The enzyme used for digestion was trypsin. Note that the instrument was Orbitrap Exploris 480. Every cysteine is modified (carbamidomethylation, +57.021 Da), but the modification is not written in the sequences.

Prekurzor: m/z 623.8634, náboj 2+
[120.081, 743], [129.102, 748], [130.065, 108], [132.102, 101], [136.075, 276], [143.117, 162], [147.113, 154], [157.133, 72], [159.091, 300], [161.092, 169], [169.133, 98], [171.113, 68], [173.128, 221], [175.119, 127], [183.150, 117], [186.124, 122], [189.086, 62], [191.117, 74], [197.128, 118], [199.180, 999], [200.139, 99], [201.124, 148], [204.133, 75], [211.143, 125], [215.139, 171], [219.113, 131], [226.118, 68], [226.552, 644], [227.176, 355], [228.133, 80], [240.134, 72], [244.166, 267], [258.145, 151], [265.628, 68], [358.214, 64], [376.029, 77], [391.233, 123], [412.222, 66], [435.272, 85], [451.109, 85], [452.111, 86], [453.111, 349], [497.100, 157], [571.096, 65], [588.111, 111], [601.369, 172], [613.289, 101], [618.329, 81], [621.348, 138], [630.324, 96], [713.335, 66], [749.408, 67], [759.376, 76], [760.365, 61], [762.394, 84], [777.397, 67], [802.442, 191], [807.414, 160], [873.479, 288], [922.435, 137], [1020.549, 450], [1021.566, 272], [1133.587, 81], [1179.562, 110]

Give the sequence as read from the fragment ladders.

Neutral mass 1245.712 Da (precursor m/z 623.8634, 2+).

From the C-terminus, the y series, with water plus one proton (19.018) as its origin:
y1 147.113: +128.095 = K
y2 244.166: +97.053 = P
y3 391.233: +147.067 = F
y5 601.369: +210.136 = a gap, perhaps L/I + P
y7 802.442: +201.073 = a gap, perhaps N + S
y8 873.479: +71.037 = A
y9 1020.549: +147.070 = F
Final y -> MH+: 226.17 = a mass that would fit L/I + L/I

Result: [226.17 Da]FA[201.073 Da][210.136 Da]FPK, incomplete where a mass is shown.

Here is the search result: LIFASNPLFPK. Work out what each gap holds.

LI weighs 226.168, for the gap of 226.17.
SN weighs 201.075, for the gap of 201.073.
PL weighs 210.137, for the gap of 210.136.
Total: 1245.712 Da calculated, 1245.712 Da from the precursor.

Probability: 99%
Interpreted peaks:
imm F: 120.081
y1-H2O: 129.102
y1: 147.113
a2: 199.180
b2: 227.176
y2: 244.166
y6++: 358.214
y3: 391.233
y5: 601.369
y7: 802.442
y8: 873.479
y9: 1020.549